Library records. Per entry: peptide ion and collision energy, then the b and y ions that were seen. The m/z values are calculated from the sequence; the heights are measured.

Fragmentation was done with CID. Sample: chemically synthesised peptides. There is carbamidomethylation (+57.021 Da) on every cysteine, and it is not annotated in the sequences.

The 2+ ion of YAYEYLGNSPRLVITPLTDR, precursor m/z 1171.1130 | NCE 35
- 391.194 -> 1 y3
- 398.171 -> 3 b3
- 527.214 -> 5 b4
- 592.362 -> 3 y10^2
- 601.330 -> 27 y5
- 640.888 -> 9 y11^2
- 684.404 -> 11 y12^2
- 690.277 -> 4 b5
- 702.378 -> 22 y6
- 741.425 -> 5 y13^2
- 763.886 -> 1 b13^2
- 769.936 -> 14 y14^2
- 803.361 -> 4 b6
- 815.462 -> 15 y7
- 820.428 -> 1 b14^2
- 826.478 -> 8 y15^2
- 860.383 -> 1 b7
- 870.951 -> 3 b15^2
- 908.010 -> 100 y16^2
- 914.531 -> 15 y8
- 972.531 -> 7 y17^2
- 974.425 -> 3 b8
- 976.020 -> 1 b17^2
- 1026.544 -> 3 b18^2
- 1027.615 -> 19 y9
- 1054.063 -> 3 y18^2
- 1061.457 -> 5 b9
- 1084.057 -> 3 b19^2
- 1089.581 -> 5 y19^2
- 1280.769 -> 7 y11
- 1314.611 -> 12 b11
- 1367.801 -> 3 y12
- 1427.695 -> 3 b12
- 1526.764 -> 8 b13
- 1639.848 -> 12 b14
- 1740.896 -> 23 b15
- 1951.032 -> 4 b17

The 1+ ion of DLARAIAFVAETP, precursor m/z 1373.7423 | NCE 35
- 456.257 -> 1 b4
- 527.294 -> 1 b5
- 640.378 -> 2 b6
- 711.415 -> 1 b7
- 858.483 -> 4 b8
- 957.552 -> 4 b9
- 1028.589 -> 6 b10
- 1074.594 -> 1 y10
- 1145.631 -> 4 y11
- 1157.631 -> 54 b11
- 1258.715 -> 100 y12

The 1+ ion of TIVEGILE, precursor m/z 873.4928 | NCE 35
- 261.145 -> 3 y2
- 314.207 -> 2 b3
- 431.250 -> 4 y4
- 443.250 -> 5 b4
- 500.271 -> 17 b5
- 560.293 -> 23 y5
- 613.356 -> 100 b6
- 659.361 -> 24 y6
- 726.440 -> 76 b7

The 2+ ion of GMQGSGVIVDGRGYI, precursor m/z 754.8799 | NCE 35
- 295.165 -> 1 y2
- 317.128 -> 1 b3
- 352.187 -> 2 y3
- 374.149 -> 2 b4
- 461.181 -> 3 b5
- 508.288 -> 5 y4
- 524.793 -> 20 y10^2
- 565.309 -> 28 y5
- 568.309 -> 2 y11^2
- 579.290 -> 3 b12^2
- 607.801 -> 3 b13^2
- 617.271 -> 13 b7
- 660.849 -> 40 y13^2
- 680.336 -> 97 y6
- 689.333 -> 100 b14^2
- 726.369 -> 7 y14^2
- 730.355 -> 25 b8
- 779.405 -> 51 y7
- 829.424 -> 15 b9
- 892.489 -> 64 y8
- 944.451 -> 16 b10
- 991.557 -> 11 y9
- 1048.579 -> 22 y10
- 1135.611 -> 6 y11
- 1157.573 -> 9 b12
- 1192.632 -> 14 y12
- 1214.595 -> 5 b13